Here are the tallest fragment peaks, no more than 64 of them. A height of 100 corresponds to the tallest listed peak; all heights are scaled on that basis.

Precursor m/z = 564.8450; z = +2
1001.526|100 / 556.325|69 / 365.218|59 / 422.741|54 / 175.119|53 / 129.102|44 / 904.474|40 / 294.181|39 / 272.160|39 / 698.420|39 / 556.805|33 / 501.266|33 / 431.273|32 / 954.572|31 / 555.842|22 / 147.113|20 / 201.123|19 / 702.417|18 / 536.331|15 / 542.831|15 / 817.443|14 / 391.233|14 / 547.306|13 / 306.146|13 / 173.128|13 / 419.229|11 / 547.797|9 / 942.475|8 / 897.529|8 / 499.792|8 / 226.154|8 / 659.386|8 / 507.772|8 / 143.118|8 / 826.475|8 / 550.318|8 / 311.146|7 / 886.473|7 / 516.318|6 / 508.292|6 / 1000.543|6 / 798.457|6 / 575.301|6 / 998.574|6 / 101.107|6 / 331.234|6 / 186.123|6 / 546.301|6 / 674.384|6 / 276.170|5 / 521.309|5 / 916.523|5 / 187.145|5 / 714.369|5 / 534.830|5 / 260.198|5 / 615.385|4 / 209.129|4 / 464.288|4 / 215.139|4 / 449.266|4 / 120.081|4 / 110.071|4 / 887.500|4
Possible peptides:
1) ITVRLDQKR [0.99]
Chemical formula: C48H89N17O14 | Theoretical neutral mass: 1127.6775 Da | Precursor error: -1.8 ppm | Intensity explained: 23% | Protein match: 17 kDa surface antigen (Amuc_1310, B2URP9) | Position in protein: 113-121 | Observed mass: 1127.675 Da | Order not fixed by the main ion series: I1-T2, V3-R4
Explained peaks: 175.119 -> y1; 698.420 -> b6; 431.273 -> y3; 954.572 -> b8; 555.842 -> prec-H2O++; 897.529 -> y7-NH3; 499.792 -> y8-NH3++; 659.386 -> y5; 826.475 -> b7; 798.457 -> y6-NH3; 998.574 -> y8-NH3; 101.107 -> Imm-K; 546.301 -> y4; 187.145 -> a2; 215.139 -> b2; 449.266 -> y7-NH3++

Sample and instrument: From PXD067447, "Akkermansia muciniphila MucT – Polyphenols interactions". The sample was obtained from Akkermansia muciniphila ATCC BAA-835. Conditions of this sample: strain: MucT (ATCC BAA-835); material: cells; medium: basal medium; treatment: vehicle control; time: 21 h. Protease for the digest: trypsin. Instrument: Orbitrap Exploris 480; fragmentation: HCD.